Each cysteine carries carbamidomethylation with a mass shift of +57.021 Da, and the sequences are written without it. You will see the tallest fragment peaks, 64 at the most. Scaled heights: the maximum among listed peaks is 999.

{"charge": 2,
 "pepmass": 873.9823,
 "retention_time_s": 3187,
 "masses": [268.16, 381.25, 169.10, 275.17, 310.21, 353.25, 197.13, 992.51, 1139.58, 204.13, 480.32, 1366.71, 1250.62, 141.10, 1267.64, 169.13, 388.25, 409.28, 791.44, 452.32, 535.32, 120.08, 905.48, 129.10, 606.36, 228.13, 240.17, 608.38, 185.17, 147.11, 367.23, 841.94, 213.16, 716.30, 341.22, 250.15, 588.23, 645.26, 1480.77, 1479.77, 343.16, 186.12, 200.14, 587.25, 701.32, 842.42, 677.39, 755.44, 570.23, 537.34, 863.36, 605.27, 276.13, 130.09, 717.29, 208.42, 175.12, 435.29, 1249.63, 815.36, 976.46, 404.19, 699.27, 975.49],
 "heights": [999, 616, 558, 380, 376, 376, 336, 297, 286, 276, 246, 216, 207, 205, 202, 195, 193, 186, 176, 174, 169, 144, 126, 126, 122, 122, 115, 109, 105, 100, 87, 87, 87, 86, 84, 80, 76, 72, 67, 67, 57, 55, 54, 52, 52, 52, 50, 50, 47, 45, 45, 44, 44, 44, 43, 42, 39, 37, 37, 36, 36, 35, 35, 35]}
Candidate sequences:
  APVIVQFSNGGAAFIAGK	99%
Modifications: none
Formula: C81H127N21O22
Calculated monoisotopic mass: 1745.9465 Da
Explained intensity: 89%
Bond coverage: 15 of 17
Precursor neutral mass: 1745.950 Da
Residues the ladder does not order: A1-P2
Labelled peaks:
mz,ion
268.16,b3
381.25,b4
169.10,b2
275.17,y3
310.21,internal-PVI
353.25,a4
197.13,internal-PV
992.51,y11
1139.58,y12
204.13,y2
480.32,b5
1366.71,y14
1250.62,y13-17
141.10,a2
1267.64,y13
169.13,internal-PV-28
388.25,y4
409.28,internal-PVIV
791.44,y9
452.32,a5
535.32,y5
120.08,imm. F
905.48,y10
129.10,y1-18
606.36,y6
228.13,internal-VQ
240.17,a3
608.38,b6
185.17,internal-VI-28
147.11,y1
213.16,internal-VI
341.22,internal-IVQ
250.15,b3-18
1480.77,y15 iso1
1479.77,y15
186.12,y2-18
200.14,internal-VQ-28
677.39,y7
755.44,b7
537.34,internal-PVIVQ
276.13,internal-QF
130.09,y1-17
1249.63,y13-18
975.49,y11-17

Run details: Digestion: trypsin. For these measurements the instrument was Q Exactive and fragmentation was done by HCD.